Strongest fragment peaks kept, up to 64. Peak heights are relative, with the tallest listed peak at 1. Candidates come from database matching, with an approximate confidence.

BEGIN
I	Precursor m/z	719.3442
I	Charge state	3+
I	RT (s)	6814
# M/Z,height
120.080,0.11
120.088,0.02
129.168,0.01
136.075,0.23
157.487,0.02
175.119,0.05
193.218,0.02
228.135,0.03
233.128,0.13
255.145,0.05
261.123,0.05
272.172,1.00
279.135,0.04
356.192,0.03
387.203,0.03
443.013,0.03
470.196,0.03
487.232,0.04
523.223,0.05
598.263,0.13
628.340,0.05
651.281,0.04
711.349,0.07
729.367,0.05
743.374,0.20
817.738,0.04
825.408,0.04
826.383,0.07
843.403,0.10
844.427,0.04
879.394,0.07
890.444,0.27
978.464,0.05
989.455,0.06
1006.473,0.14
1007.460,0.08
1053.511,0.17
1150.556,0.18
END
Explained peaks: y1 +R 175.119, y2 +P 272.172, y3 +D 387.203, y5 +QI 628.340, y6 +D 743.374, y7 +F 890.444, y8 +Y 1053.511, y9 +P 1150.556, b6 729.367, b8 +GG 843.403, b9 +Y 1006.473, y2-NH3 255.145, b5-H2O 598.263, b6-H2O 711.349, b8-H2O 825.408, b8-NH3 826.383, b9-NH3 989.455, int. LGG 228.135, int. YP-CO 233.128, int. YP 261.123, int. NQL 356.192, int. PFNQ 487.232, int. PYFD 523.223, int. PYFDQ 651.281, imm. F 120.080, imm. Y 136.075
Ranked matches:
#1 EPFNQLGGYPYFDQIDPR 99%
Calculated monoisotopic mass: 2155.0011 Da; Explained intensity: 88%; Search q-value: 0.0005; Measured neutral mass: 2155.011 Da; Residues whose order the peaks leave open: E1-L6, Q14-I15

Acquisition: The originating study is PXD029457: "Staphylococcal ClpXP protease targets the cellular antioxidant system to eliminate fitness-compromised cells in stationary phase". Sample origin: Staphylococcus aureus. For digestion, trypsin was used. Note that the instrument was Orbitrap Fusion Lumos.